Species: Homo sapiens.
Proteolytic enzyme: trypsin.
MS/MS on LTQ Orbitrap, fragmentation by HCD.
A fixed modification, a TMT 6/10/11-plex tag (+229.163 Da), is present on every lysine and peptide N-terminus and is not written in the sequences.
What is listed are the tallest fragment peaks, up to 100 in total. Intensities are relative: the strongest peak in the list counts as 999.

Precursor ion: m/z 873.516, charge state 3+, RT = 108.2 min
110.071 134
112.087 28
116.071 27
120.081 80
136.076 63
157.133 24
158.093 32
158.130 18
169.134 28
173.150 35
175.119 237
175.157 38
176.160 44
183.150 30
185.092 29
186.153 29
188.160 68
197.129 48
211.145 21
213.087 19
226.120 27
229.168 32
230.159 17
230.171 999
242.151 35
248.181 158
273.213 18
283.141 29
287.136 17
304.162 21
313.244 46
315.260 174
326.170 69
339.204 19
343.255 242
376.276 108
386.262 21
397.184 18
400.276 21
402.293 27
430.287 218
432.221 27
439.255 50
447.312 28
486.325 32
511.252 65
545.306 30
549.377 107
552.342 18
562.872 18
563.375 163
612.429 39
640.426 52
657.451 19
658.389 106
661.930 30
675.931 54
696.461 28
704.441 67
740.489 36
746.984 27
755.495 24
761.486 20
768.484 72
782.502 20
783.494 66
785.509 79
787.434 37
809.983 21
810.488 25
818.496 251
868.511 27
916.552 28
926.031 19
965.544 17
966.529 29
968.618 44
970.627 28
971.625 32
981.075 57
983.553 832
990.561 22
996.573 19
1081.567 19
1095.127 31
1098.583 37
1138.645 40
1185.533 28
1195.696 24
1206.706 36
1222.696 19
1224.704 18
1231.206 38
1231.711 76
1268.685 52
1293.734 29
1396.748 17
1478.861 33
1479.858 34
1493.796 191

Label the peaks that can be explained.
175.12 → y1+
304.16 → y2+
432.22 → y3+
545.31 → y4+
658.39 → y5+
787.43 → y6+
983.55 → y8+
1098.58 → y9+
1268.69 → y11+
1396.75 → y12+
1493.80 → y13+
926.03 → y14++
1095.13 → y17++
1138.65 → y18++
343.26 → b1+
430.29 → b2+
640.43 → b4+
768.48 → b5+
563.38 → b6++
675.93 → b8++
704.44 → b9++
818.50 → b11++
916.55 → b13++
981.08 → b14++
158.09 → y1-NH3+
287.14 → y2-NH3+
965.54 → y8-H2O+
966.53 → y8-NH3+
809.98 → b11-NH3++
315.26 → a1+
402.29 → a2+
612.43 → a4+
740.49 → a5+
169.13 → internal-PV-CO
183.15 → internal-PI-CO
185.09 → internal-SP
197.13 → internal-PV
211.15 → internal-PI
213.09 → internal-DP
226.12 → internal-PQ
242.15 → internal-IQ
283.14 → internal-PQG
326.17 → internal-LDP
339.20 → internal-PIQ
439.26 → internal-PVEI
486.33 → internal-QK
511.25 → internal-PQGLD
552.34 → internal-PVEIL
696.46 → internal-PIQK
112.09 → immonium R-NH3
230.17 → cleaved tag
810.49 → b11-NH3++ 13C

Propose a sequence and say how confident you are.
1) ISPIQKPQGLDPVEILQER - very high